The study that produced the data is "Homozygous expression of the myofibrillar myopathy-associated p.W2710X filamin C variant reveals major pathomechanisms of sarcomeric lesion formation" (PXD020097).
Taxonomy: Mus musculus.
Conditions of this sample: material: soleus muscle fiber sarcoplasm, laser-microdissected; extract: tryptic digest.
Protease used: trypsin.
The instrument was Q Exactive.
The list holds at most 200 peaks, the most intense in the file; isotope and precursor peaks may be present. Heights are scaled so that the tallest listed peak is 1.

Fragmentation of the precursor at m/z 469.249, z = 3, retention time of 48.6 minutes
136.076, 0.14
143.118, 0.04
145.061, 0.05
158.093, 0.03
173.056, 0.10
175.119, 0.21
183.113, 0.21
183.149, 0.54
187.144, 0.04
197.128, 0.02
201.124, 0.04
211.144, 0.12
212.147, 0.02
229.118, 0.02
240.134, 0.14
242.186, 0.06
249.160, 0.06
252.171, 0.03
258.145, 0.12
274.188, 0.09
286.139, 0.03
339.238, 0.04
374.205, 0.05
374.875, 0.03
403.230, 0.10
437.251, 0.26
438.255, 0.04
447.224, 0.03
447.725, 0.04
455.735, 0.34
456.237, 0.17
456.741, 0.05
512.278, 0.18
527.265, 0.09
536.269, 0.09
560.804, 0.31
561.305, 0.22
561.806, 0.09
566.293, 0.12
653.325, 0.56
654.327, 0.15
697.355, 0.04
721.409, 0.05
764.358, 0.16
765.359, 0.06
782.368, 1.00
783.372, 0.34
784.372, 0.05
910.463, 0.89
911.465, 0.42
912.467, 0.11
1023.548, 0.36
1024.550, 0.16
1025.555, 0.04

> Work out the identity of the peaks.
  175.119 y1 +R
  274.188 y2 +V
  437.251 y3 +Y
  566.293 y4 +E
  653.325 y5 +S
  782.368 y6 +E
  910.463 y7 +K
  455.735 y7++
  1023.548 y8 +L
  512.278 y8++
  560.804 y9++ +P
  374.205 y9+++
  173.056 b2 +DG
  286.139 b3 +L
  158.093 y1-NH3
  764.358 y6-H2O
  447.224 y7-NH3++
  145.061 a2
  258.145 a3
  183.149 int. LP-CO
  211.144 int. LP
  242.186 int. LK
  339.238 int. PLK
  136.076 imm(Y)
  212.147 int. LP M+1
  438.255 y3 M+1
  456.237 y7++ M+1
  456.741 y7++ M+2
  561.305 y9++ M+1
  561.806 y9++ M+2
  654.327 y5 M+1
  765.359 y6-H2O M+1
  783.372 y6 M+1
  784.372 y6 M+2
  911.465 y7 M+1
  912.467 y7 M+2
  1024.550 y8 M+1
  1025.555 y8 M+2

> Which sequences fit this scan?
#1 DGLPLKESEYVR - 99%